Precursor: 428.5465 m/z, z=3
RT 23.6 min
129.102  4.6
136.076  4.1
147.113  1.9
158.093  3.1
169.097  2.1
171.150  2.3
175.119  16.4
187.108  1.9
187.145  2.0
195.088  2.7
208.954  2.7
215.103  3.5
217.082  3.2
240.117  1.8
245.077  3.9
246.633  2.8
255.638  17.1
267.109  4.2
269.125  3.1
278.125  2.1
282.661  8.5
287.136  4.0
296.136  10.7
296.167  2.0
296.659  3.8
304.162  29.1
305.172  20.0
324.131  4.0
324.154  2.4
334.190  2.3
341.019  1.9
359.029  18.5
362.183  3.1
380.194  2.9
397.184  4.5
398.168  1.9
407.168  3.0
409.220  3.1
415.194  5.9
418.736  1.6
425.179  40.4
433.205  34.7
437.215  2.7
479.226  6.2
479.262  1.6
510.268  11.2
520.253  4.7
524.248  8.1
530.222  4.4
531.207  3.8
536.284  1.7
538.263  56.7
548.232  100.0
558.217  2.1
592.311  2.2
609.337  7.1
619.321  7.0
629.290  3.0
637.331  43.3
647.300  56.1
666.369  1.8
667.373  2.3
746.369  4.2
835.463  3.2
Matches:
  TGHEIVVDEER - high, 99%
Molecular formula: C53H86N16O21 | Theoretical neutral mass: 1282.6153 Da | Backbone bonds with an ion: 8 of 10
Fragment ions:
- 175.119: y1
- 304.162: y2
- 433.205: y3
- 548.232: y4
- 647.300: y5
- 324.154: y5^2+
- 746.369: y6
- 296.136: b3
- 425.179: b4
- 538.263: b5
- 637.331: b6
- 158.093: y1-NH3
- 287.136: y2-NH3
- 415.194: y3-H2O
- 530.222: y4-H2O
- 531.207: y4-NH3
- 629.290: y5-H2O
- 278.125: b3-H2O
- 407.168: b4-H2O
- 520.253: b5-H2O
- 619.321: b6-H2O
- 397.184: a4
- 510.268: a5
- 609.337: a6
- 187.108: int(VD-CO)
- 195.088: int(GH)
- 215.103: int(VD)
- 217.082: int(DE-CO)
- 245.077: int(DE)
- 267.109: int(HE)
- 324.131: int(GHE)
- 362.183: int(HEI-H2O)
- 380.194: int(HEI)
- 437.215: int(GHEI)
- 479.262: int(HEIV)

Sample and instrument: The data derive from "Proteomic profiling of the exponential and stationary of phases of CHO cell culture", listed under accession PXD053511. Origin (species): Cricetulus griseus. Conditions of this sample: strain: CHO-K1GS (non-antibody producing); material: cell pellet; medium: CD FortiCHO with 4 mM L-glutamine; treatment: cycloheximide before harvest; dose: 100 µg/ml for 5 min; time: 96 h (exponential phase). Protease: trypsin. Recorded with HCD fragmentation (instrument: Orbitrap Eclipse).